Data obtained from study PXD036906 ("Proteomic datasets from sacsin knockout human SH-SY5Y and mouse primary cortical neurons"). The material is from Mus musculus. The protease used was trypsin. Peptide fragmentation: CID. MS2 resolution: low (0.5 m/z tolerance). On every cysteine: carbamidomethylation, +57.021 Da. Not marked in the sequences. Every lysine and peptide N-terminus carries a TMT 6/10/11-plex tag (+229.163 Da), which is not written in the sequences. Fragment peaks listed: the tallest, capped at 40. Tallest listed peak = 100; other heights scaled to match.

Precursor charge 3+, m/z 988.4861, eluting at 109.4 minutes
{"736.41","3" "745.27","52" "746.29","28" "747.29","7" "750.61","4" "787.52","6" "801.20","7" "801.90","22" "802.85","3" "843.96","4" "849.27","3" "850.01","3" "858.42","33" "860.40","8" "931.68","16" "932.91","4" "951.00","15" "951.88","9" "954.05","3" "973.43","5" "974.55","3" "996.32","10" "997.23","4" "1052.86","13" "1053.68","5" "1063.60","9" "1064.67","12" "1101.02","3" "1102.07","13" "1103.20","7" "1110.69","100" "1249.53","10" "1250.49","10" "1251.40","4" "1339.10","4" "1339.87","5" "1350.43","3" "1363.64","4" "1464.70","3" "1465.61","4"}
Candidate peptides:
  LTYEIVDGNDDHLFEIDPSSGEIR | 0.90
Modifications: only the fixed ones; Precursor mass error: -1.2 ppm; Matched intensity: 47%; Bond coverage: 8 of 23; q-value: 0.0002; Protein: Protocadherin 17 (Pcdh17, Q5HZI5); Species: Mus musculus; Residues whose order the peaks leave open: L1-E4, I5-D7, G8-D11, H12-L13, P18-R24
Assignments:
- 736.41: b4
- 745.27: y7
- 746.29: y7 13C
- 750.61: y13++
- 858.42: b13++
- 860.40: y8
- 931.68: b14++
- 951.00: y17++
- 973.43: y9
- 974.55: y9 13C
- 996.32: b15++
- 1052.86: b16++
- 1063.60: b7
- 1101.02: b17-H2O++
- 1249.53: y11
- 1464.70: b11